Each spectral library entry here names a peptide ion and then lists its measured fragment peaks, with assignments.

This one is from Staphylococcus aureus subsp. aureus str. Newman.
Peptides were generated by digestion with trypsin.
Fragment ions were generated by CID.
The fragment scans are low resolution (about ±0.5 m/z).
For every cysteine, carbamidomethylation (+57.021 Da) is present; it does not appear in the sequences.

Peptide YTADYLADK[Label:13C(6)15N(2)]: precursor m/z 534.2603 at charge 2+
* [192.1,10]
* [212.1,4]
* [228.2,1]
* [237.1,11] "a2"
* [247.1,3]
* [260.3,5]
* [265.1,12] "b2"
* [274.2,2]
* [288.3,5]
* [318.2,2] "b3-18"
* [341.3,4] "y3"
* [412.3,5]
* [439.4,3]
* [451.3,4] "b4"
* [452.6,2]
* [454.4,3] "y4"
* [481.6,6]
* [486.2,1]
* [487.6,2]
* [496.4,4]
* [500.8,3]
* [502.3,3]
* [503.2,2]
* [504.4,6]
* [506.6,3]
* [507.4,2]
* [511.6,5]
* [512.5,2]
* [515.7,3]
* [516.5,7]
* [522.2,2]
* [525.2,100] "precursor-18^2"
* [525.9,16]
* [563.4,6]
* [564.6,2]
* [568.5,2]
* [582.6,2]
* [587.5,2]
* [596.7,4]
* [617.5,7] "y5"
* [627.6,4]
* [629.6,3]
* [639.5,2]
* [653.5,2]
* [678.4,2]
* [703.6,2]
* [732.5,12] "y6"
* [740.6,3]
* [779.5,21]
* [780.5,12]
* [795.5,3]
* [802.5,7]
* [803.6,81] "y7"
* [804.7,4] "y7 isotope"
* [839.6,2]
* [840.6,2]
* [854.5,6]
* [855.6,2]
* [860.9,2]
* [878.6,2]
* [904.6,9] "y8"
* [910.7,2]
* [913.6,2]
* [914.7,3]
Certainty: very high, 99%